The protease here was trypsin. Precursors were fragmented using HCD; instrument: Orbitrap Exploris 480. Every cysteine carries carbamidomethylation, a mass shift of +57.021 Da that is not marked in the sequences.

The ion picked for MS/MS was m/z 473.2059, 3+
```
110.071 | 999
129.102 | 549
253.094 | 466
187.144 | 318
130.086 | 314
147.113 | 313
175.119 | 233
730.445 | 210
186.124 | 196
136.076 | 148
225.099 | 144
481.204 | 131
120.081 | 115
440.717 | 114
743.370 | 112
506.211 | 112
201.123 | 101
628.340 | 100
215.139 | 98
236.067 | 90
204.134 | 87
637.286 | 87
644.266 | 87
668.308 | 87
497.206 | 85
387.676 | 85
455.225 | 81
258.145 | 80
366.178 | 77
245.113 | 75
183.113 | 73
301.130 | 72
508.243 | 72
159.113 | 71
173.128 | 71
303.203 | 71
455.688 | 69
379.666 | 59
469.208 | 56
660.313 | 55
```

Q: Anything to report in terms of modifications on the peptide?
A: None.

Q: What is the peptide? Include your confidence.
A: DHLDYHETMEK
Estimated confidence: 99%

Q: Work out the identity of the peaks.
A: y1 = 147.113, y4 = 508.243, y5 = 637.286, y6^2 = 387.676, y7^2 = 469.208, b2 = 253.094, b3 = 366.178, b4 = 481.204, b5 = 644.266, b7^2 = 455.688, b8^2 = 506.211, y1-H2O = 129.102, y1-NH3 = 130.086, y2-H2O = 258.145, b8-H2O^2 = 497.206, a2 = 225.099, int(YH) = 301.130, imm H = 110.071, imm Y = 136.076

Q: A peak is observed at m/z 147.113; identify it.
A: m/z 147.113, ion y1, the last residue (K), charge 1+.